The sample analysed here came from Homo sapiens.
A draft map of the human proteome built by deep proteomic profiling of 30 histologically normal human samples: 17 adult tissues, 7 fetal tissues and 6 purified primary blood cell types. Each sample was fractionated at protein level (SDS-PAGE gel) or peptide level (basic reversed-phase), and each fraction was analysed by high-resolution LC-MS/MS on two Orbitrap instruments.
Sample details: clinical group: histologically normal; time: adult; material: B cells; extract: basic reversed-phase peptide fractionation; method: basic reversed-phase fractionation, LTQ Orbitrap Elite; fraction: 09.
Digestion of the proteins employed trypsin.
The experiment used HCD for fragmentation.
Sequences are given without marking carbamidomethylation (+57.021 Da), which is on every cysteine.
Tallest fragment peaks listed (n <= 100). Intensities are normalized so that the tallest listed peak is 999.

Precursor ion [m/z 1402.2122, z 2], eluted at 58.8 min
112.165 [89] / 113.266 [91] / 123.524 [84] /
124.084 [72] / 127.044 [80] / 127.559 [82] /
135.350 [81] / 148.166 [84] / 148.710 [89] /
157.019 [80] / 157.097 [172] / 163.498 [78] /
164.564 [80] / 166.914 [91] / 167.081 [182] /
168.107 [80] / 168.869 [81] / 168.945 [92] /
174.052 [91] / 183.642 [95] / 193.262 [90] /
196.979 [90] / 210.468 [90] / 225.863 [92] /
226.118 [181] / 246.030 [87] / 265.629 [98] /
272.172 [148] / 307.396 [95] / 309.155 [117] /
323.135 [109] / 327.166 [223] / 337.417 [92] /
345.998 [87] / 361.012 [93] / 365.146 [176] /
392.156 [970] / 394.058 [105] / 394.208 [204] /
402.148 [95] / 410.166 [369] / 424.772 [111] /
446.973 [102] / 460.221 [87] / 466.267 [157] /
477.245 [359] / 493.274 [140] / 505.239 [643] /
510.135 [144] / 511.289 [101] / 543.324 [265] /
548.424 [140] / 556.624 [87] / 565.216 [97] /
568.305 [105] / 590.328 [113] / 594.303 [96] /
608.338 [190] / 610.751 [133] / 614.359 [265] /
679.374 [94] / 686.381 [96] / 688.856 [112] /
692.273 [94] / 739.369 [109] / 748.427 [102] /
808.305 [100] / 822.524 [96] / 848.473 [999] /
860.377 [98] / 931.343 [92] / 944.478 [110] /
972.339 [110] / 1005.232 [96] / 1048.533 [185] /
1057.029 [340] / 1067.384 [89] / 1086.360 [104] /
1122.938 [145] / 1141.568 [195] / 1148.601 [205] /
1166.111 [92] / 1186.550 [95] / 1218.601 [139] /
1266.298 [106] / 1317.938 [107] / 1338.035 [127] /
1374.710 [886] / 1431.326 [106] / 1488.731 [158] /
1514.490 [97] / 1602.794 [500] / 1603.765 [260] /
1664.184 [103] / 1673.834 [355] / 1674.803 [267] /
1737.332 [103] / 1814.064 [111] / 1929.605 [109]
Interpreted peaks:
int(PQ): 226.118
y2: 272.172
int(PQT-H2O): 309.155
b3: 323.135
int(PQT): 327.166
b4-H2O: 392.156
int(PAPQ): 394.208
b4: 410.166
int(PSLPA): 466.267
b5-H2O: 505.239
int(PQTLA): 511.289
y5: 543.324
int(PQTLAG): 568.305
int(PAPQTL): 608.338
y6: 614.359
y8: 848.473
y19++: 944.478
y21-NH3++: 1048.533
y13: 1374.710
y16: 1602.794
y17: 1673.834
Leading candidate: (-17.03)-QNPSLPAPQTLAGGNPETAQPHAGTLPR
Confidence in the match: 90%
Lower-ranked matches: none
Mods: cyclisation to pyroglutamate on the N-terminus | Molecular formula: C121H191N37O40 | Precursor mass error: +1.8 ppm | Share of listed intensity explained: 44% | Measured neutral mass: 2802.410 Da